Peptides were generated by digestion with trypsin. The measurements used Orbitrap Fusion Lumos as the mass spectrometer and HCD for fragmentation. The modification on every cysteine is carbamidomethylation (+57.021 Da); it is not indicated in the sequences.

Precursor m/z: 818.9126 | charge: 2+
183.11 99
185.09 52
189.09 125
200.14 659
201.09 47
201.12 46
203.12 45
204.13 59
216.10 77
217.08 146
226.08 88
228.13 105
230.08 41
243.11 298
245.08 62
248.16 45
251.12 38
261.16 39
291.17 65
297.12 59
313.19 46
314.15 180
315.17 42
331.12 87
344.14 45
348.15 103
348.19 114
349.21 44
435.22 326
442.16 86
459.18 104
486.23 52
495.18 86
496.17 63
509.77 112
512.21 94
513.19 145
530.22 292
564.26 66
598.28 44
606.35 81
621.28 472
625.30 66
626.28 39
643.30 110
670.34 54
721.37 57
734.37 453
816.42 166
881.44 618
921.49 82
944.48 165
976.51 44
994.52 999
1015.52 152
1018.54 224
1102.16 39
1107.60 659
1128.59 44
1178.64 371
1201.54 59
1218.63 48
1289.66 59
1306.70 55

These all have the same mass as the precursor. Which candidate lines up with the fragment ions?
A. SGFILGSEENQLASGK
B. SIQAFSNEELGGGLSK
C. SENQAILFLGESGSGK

Option C. Ion matches (b and y): 2 for A, 1 for B and 17 for C.

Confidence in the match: confident
Identified fragments: y2 +GK 204.13; y3 +S 291.17; y4 +G 348.19; y5 +S 435.22; y6 +E 564.26; y7 +G 621.28; y8 +L 734.37; y9 +F 881.44; y10 +L 994.52; y11 +I 1107.60; y12 +A 1178.64; y13 +Q 1306.70; b2 +SE 217.08; b3 +N 331.12; b4 +Q 459.18; b5 +A 530.22; b6 +I 643.30; y10-H2O 976.51; b4-NH3 442.16; b5-H2O 512.21; b5-NH3 513.19; b6-H2O 625.30; b6-NH3 626.28; a2 189.09; int(NQ) 243.11; int(LF) 261.16; int(QAI) 313.19; int(NQA) 314.15